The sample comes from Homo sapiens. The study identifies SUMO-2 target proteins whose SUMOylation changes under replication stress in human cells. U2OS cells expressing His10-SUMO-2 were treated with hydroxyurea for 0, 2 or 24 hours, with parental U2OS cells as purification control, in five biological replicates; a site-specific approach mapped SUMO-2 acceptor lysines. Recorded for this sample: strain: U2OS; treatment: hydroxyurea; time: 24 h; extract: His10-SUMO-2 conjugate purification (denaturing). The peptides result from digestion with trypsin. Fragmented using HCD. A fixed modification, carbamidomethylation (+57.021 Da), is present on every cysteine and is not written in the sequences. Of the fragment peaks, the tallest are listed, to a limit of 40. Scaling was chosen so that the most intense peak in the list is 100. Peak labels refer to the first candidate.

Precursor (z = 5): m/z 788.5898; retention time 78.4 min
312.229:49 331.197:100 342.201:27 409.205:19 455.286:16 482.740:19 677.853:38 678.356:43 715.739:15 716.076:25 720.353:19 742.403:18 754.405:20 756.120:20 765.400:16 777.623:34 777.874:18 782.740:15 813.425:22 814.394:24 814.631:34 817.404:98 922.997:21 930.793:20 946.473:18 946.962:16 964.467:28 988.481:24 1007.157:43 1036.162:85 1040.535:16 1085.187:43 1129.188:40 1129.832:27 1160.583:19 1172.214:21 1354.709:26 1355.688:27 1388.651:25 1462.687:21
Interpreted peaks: 331.20 is y3 +PSK, 930.79 is y24^3, 1007.16 is y27^3 +GGD, 1036.16 is y28^3 +S, 1085.19 is y29^3 +F, 312.23 is b3 +VLV, 342.20 is internal VLE, 455.29 is internal LVLE
Peptide call: VLVLEMFSGGDAAALERQATFERYQCHEEGLVPSK as its M+1 isotope - 0.45 / VLVLEMFSGGDAAALERQ[+0.9840]ATFERYQCHEEGLVPSK - 0.05 / VLVLEMFSGGDAAALERQATFERYQ[+0.9840]CHEEGLVPSK - 0.05 / anything else - 0.45
Measured neutral mass: 3937.913 Da (M+1 peak)